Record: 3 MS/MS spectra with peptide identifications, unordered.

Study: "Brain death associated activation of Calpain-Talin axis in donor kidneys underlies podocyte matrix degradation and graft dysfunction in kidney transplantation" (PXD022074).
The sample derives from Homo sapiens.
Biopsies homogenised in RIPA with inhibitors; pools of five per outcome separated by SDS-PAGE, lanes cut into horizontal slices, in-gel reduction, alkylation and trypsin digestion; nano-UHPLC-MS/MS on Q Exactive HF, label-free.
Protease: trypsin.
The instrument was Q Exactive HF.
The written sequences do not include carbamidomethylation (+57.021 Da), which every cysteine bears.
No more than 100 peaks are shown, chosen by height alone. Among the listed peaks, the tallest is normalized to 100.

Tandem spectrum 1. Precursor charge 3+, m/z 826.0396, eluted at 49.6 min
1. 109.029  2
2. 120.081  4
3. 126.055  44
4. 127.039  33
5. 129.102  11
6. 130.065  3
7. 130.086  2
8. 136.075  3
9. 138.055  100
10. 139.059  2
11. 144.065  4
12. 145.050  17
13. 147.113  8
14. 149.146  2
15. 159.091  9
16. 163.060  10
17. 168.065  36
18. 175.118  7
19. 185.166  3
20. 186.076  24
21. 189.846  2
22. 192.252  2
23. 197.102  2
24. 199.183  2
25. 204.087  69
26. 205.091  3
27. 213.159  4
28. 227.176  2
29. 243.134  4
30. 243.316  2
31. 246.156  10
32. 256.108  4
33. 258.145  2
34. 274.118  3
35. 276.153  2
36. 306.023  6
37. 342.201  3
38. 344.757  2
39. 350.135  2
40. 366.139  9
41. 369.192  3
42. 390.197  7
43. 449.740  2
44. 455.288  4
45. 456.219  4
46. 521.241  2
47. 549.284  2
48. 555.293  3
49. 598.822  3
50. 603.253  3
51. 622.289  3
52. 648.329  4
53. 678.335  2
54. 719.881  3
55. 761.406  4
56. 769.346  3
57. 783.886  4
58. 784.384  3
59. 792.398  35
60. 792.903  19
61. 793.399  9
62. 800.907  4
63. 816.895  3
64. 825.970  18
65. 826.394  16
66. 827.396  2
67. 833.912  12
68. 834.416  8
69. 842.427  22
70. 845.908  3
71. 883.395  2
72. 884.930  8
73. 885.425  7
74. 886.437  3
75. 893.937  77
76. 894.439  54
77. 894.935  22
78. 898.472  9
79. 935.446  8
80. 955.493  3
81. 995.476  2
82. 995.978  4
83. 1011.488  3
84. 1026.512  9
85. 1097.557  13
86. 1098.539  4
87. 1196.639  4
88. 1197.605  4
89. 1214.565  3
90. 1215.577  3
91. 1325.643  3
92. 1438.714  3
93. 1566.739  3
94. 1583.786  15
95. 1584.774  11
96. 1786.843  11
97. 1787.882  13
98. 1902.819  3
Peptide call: WSLSVKN(+892.32)FTMNEK, 0.90
Mods: an N-glycan of composition HexNAc2Hex3 on N7
Marked peaks:
mz,ion
138.055,oxonium HexNAc fragment
893.937,Y1++
204.087,oxonium HexNAc
894.439,Y1++ isotope
168.065,oxonium HexNAc-2H2O
792.398,Y0++
186.076,oxonium HexNAc-H2O
894.935,Y1++ 2nd isotope
792.903,Y0++ isotope
1583.786,Y0
129.102,y1-H2O
1786.843,Y1
159.091,imm(W)
366.139,oxonium HexHexNAc
793.399,Y0++ 2nd isotope
147.113,y1
390.197,y3
995.978,Y2++ isotope
144.065,oxonium HexNAc fragment
120.081,imm(F)
256.108,b2-H2O
1197.605,y10
456.219,b4-H2O
274.118,b2
622.289,y5
342.201,b6-H2O++
769.346,y6
205.091,oxonium HexNAc isotope
1011.488,y8
369.192,b3-H2O
555.293,b5-H2O
995.476,Y2++
258.145,y2-H2O
139.059,oxonium HexNAc fragment isotope
521.241,y4
276.153,y2
883.395,y7
130.086,y1-NH3

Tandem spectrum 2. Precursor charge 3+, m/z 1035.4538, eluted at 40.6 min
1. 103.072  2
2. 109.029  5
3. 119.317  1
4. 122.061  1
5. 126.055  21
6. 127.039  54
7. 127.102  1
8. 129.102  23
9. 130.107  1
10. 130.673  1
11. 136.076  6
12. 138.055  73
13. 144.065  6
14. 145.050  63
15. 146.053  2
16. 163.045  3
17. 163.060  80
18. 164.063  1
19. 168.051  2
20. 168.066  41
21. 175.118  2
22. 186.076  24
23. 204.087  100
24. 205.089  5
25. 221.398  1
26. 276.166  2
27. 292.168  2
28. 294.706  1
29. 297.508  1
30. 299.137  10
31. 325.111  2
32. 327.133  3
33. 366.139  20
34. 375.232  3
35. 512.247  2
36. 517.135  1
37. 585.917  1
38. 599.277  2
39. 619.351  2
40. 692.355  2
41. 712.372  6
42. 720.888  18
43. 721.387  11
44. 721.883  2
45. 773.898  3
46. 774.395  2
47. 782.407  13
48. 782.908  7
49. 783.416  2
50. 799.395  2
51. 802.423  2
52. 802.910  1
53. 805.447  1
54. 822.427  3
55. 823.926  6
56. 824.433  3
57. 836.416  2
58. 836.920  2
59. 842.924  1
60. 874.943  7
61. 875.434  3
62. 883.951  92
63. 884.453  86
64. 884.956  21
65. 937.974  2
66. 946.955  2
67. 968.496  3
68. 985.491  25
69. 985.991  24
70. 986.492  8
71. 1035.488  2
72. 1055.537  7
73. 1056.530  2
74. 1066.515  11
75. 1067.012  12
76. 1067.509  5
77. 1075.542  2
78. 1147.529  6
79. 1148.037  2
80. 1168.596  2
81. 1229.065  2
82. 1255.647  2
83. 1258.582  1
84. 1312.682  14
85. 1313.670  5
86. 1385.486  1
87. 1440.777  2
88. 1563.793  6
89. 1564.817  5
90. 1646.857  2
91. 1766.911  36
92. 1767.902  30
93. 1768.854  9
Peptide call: YYKGSLSYLN(+1540.53)VTR, 0.90
Mods: an N-glycan of composition HexNAc2Hex7 on N10
Marked peaks:
mz,ion
204.087,oxonium HexNAc
883.951,Y1++
884.453,Y1++ isotope
138.055,oxonium HexNAc fragment
168.066,oxonium HexNAc-2H2O
1766.911,Y1
1767.902,Y1 isotope
985.491,Y2++
985.991,Y2++ isotope
186.076,oxonium HexNAc-H2O
884.956,Y1++ 2nd isotope
366.139,oxonium HexHexNAc
782.407,Y0++
1067.012,Y3++ isotope
1066.515,Y3++
299.137,a2
986.492,Y2++ 2nd isotope
782.908,Y0++ isotope
1563.793,Y0
136.076,imm(Y)
1147.529,Y4++
144.065,oxonium HexNAc fragment
712.372,b6
205.089,oxonium HexNAc isotope
1067.509,Y3++ 2nd isotope
327.133,b2
375.232,y3
276.166,y2
599.277,b5
175.118,y1
692.355,y12-NH3++
1148.037,Y4++ isotope
512.247,b4
799.395,b7
783.416,Y0++ 2nd isotope
619.351,y11++
1075.542,b9

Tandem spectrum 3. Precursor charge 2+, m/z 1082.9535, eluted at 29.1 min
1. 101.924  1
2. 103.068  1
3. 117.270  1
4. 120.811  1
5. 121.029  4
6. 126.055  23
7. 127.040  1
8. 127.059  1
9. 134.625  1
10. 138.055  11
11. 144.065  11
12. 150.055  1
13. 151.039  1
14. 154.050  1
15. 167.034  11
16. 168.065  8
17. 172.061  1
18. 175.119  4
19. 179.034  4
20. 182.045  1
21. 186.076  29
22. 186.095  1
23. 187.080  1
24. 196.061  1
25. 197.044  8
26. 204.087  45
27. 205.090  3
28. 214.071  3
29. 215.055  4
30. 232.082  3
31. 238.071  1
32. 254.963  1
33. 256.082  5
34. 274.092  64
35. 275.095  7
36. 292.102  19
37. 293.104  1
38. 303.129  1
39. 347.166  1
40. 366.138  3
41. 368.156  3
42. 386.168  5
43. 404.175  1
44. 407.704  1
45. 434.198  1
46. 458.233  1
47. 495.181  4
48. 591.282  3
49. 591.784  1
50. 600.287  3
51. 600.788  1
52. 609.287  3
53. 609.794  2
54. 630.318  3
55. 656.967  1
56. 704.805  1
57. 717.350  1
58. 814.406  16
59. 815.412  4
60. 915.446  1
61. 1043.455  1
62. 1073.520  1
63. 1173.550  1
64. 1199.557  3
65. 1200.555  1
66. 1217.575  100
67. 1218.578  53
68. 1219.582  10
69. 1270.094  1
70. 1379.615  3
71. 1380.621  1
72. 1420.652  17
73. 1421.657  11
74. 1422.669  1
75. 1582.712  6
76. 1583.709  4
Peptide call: GSGTTPSPVSGDR plus O-linked sugar of composition HexNAc1Hex1NeuAc2 (+947.323 Da), site not determined, 0.90
Marked peaks:
mz,ion
1217.575,Y0
274.092,oxonium NeuAc-H2O
1218.578,Y0 isotope
204.087,oxonium HexNAc
186.076,oxonium HexNAc-H2O
292.102,oxonium NeuAc
1420.652,Y1
814.406,y8
144.065,oxonium HexNAc fragment
138.055,oxonium HexNAc fragment
1421.657,Y1 isotope
1219.582,Y0 2nd isotope
168.065,oxonium HexNAc-2H2O
275.095,oxonium NeuAc-H2O isotope
386.168,b5-H2O
815.412,y8 isotope
175.119,y1
205.090,oxonium HexNAc isotope
366.138,oxonium HexHexNAc
609.287,Y0++
630.318,y6
609.794,Y0++ isotope
915.446,y9
187.080,oxonium HexNAc-H2O isotope
434.198,y4
293.104,oxonium NeuAc isotope
407.704,y8++
1422.669,Y1 2nd isotope